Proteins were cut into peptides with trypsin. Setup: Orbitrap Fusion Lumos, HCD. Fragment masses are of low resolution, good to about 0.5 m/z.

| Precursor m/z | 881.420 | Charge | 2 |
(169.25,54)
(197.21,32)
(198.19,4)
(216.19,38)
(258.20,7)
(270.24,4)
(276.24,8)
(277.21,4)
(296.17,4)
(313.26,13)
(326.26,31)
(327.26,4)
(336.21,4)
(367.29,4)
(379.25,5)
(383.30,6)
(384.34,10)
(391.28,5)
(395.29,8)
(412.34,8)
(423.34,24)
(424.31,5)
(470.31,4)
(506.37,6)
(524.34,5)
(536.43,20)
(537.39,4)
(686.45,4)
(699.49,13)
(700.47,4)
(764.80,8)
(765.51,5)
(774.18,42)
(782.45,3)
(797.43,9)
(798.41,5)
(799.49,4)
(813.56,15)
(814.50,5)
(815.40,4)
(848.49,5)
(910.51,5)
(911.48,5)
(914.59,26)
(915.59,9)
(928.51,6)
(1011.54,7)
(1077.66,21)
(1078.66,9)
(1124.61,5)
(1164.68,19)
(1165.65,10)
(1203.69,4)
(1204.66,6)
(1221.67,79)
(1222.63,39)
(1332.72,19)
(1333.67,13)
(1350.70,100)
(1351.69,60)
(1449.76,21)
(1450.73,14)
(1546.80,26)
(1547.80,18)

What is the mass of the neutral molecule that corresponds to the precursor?
The m/z less the proton mass (1.00728), all multiplied by 2, is 1760.825 Da.

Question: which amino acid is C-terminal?
K = lysine.

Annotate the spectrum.
276.24 = y_2 | 423.34 = y_3 | 536.43 = y_4 | 699.49 = y_5 | 813.56 = y_6 | 914.59 = y_7 | 1077.66 = y_8 | 1164.68 = y_9 | 1221.67 = y_10 | 1350.70 = y_11 | 1449.76 = y_12 | 1546.80 = y_13 | 774.18 = y_13 2+ | 216.19 = b_2 | 313.26 = b_3 | 412.34 = b_4 | 848.49 = b_8 | 258.20 = y_2-H2O | 1203.69 = y_10-H2O | 1204.66 = y_10-NH3 | 1332.72 = y_11-H2O | 296.17 = b_3-NH3 | 395.29 = b_4-NH3 | 524.34 = b_5-NH3 | 384.34 = a_4 | 424.31 = y_3 13C | 537.39 = y_4 13C | 700.47 = y_5 13C | 814.50 = y_6 13C | 915.59 = y_7 13C | 1078.66 = y_8 13C | 1165.65 = y_9 13C | 1222.63 = y_10 13C | 1351.69 = y_11 13C | 1450.73 = y_12 13C | 1547.80 = y_13 13C

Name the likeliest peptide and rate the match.
#1 TNPVEGSYTNYLFEK (99%)

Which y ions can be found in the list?
y2, y3, y4, y5, y6, y7, y8, y9, y10, y11, y12 and y13.

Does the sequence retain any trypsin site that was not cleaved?
No.